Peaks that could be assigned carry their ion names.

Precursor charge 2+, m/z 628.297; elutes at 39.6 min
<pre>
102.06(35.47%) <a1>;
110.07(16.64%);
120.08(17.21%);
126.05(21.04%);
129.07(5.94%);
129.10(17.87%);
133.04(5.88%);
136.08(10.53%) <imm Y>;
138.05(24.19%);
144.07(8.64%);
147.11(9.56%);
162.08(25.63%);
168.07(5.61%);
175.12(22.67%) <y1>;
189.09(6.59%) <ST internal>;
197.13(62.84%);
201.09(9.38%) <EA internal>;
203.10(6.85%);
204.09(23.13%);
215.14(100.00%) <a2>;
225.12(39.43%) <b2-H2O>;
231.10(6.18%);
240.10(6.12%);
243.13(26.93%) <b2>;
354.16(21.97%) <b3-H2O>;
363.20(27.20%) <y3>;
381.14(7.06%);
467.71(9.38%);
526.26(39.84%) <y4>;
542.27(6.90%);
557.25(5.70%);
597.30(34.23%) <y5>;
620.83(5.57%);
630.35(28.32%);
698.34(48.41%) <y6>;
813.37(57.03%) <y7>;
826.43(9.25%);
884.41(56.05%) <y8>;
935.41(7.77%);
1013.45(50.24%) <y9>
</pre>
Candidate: ELEADTAYSTR (firm, 99%)
Chemical formula: C52H82N14O22; Matched intensity: 63%; Bonds covered: 8 of 10; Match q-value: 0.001; Stretches of unproven order: E1-L2, S9-T10

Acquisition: Proteins were subjected to digestion with trypsin. The measurements used Q Exactive HF as the mass spectrometer and HCD for fragmentation.